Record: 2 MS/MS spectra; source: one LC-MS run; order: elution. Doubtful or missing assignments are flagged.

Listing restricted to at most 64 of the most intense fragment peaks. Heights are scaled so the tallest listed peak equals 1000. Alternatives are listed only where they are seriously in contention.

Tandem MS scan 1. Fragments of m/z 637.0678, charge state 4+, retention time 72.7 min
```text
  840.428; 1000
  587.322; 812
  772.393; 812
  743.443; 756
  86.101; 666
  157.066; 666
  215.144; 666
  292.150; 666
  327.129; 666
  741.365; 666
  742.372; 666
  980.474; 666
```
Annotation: none
Matches: no confident match
Neutral mass: 2544.242 Da

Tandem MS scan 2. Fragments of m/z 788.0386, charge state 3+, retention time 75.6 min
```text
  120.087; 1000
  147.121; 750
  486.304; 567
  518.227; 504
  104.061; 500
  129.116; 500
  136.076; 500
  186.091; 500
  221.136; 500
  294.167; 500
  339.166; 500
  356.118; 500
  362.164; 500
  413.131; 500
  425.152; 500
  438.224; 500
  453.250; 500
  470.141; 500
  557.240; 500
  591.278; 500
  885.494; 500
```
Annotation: none
Matches: no peptide assigned
Neutral mass: 2361.094 Da

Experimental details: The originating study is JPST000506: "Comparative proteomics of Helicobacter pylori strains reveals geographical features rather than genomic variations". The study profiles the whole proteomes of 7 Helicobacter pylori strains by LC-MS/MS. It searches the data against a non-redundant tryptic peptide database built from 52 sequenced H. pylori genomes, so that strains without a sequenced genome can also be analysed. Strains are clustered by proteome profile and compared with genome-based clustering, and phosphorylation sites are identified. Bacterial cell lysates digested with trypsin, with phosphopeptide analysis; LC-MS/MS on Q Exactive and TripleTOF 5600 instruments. Experimental condition: organism: Helicobacter pylori. The enzyme used for digestion was trypsin.